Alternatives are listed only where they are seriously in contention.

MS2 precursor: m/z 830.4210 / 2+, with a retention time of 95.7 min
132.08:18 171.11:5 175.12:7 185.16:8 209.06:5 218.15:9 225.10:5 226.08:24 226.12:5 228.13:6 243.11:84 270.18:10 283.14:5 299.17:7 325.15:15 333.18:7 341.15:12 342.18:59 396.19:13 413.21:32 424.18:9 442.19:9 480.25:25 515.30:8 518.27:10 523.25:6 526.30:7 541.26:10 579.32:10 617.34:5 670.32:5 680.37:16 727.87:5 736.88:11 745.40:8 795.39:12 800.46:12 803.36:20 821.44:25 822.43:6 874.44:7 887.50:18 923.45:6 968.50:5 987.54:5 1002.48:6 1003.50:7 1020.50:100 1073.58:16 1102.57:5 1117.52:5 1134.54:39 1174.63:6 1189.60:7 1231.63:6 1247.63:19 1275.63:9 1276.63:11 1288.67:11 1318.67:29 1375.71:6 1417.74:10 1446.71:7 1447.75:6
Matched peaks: 1020.50 = y9+; 243.11 = b2+; 342.18 = b3+; 1134.54 = y10+; 413.21 = b4+; 1318.67 = y12+; 480.25 = y4+; 226.08 = b2-NH3+; 1247.63 = y11+; 680.37 = y6+; 325.15 = b3-NH3+; 396.19 = b4-NH3+; 795.39 = y7+; 341.15 = int. PQN(deam); 1417.74 = y13+; 579.32 = y5+; 541.26 = int. PQN(deam)TV; 218.15 = y2+; 442.19 = int. PQN(deam)T; 526.30 = b5+; 333.18 = y3+; 299.17 = int. QVA; 1002.48 = y9-H2O+; 228.13 = int. QV; 923.45 = y8+; 1117.52 = y10-NH3+; 226.12 = int. PQ; 225.10 = b2-H2O+; 171.11 = int. VA
Best match: NQVALNPQN(deam)TVFDAK
ID confidence: 98%
Chemical formula: C72H114N20O25
Calculated monoisotopic mass: 1658.8264 Da
Bonds covered: 12 of 14
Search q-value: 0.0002
Observed mass: 1658.827 Da
Order taken from the database: N1-Q2, A14-K15

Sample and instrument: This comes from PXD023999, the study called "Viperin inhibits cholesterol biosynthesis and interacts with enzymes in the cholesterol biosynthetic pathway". Source species: Homo sapiens. Sample details: strain: HEK293T; material: cells; genotype: 3x-FLAG-viperin overexpression; treatment: anti-FLAG pull-down; extract: anti-FLAG immunoprecipitation. Protein digestion was performed with trypsin. MS2 spectra: HCD, acquired on Orbitrap Fusion.